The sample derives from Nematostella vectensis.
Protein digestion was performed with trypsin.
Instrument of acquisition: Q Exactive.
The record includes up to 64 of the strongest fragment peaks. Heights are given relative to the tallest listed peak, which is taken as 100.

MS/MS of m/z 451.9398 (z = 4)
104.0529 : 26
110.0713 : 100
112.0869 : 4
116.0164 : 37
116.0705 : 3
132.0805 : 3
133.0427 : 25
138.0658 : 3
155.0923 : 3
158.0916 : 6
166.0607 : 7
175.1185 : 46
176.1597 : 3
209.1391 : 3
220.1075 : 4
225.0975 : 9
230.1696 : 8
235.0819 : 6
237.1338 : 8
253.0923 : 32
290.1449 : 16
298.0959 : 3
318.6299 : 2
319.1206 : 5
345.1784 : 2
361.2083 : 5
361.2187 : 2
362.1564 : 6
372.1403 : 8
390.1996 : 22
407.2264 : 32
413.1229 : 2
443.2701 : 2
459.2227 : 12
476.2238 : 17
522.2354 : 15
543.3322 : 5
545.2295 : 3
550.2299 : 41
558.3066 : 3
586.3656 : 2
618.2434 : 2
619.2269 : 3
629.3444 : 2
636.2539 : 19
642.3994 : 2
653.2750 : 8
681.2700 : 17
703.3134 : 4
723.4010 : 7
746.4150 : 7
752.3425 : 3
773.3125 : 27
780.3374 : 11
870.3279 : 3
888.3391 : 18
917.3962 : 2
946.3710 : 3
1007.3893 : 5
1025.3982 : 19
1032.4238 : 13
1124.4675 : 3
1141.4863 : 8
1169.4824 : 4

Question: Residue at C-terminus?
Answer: Arginine (R)

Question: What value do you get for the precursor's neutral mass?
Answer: 1803.730 Da, the result of (m/z minus 1.00728) times 4.

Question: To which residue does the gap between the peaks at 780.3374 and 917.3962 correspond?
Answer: The gap amounts to 137.0588; the matching residue is histidine (H) at residue mass 137.0589.

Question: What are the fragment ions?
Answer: y(1) +R 175.1185, y(2) +D 290.1449, y(3) +W 476.2238, y(4) +C[+57.0215] 636.2539, y(4)++ 318.6299, y(5) +H 773.3125, y(6) +D 888.3391, y(7) +H 1025.3982, y(8) +V 1124.4675, b(1) +[+229.1629]-C[+57.0215] 390.1996, b(2) +C[+57.0215] 550.2299, b(3) +M 681.2700, b(4) +V 780.3374, b(5) +H 917.3962, b(6) +D 1032.4238, b(7) +H 1169.4824, y(1)-NH3 158.0916, y(4)-H2O 618.2434, y(4)-NH3 619.2269, y(6)-H2O 870.3279, y(7)-H2O 1007.3893, a(2) 522.2354, a(3) 653.2750, a(4) 752.3425, a(7) 1141.4863, int(VH-CO) 209.1391, int(HD-CO) 225.0975, int(VH) 237.1338, int(HD) 253.0923, int(HC[+57.0215]) 298.0959, int(DHC[+57.0215]) 413.1229, imm M 104.0529, imm H 110.0713, imm R-NH3 112.0869, imm C(cam) 133.0427, cleaved tag 230.1696

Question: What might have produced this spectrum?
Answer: [+229.1629]-C[+57.0215]C[+57.0215]MVHDHC[+57.0215]WDR
Conf.: 99%

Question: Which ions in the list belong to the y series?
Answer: y1, y2, y3, y4, y5, y6, y7 and y8.

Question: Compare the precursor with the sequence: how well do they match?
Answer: The calculated m/z is 451.9389, so the error is +2.0 ppm.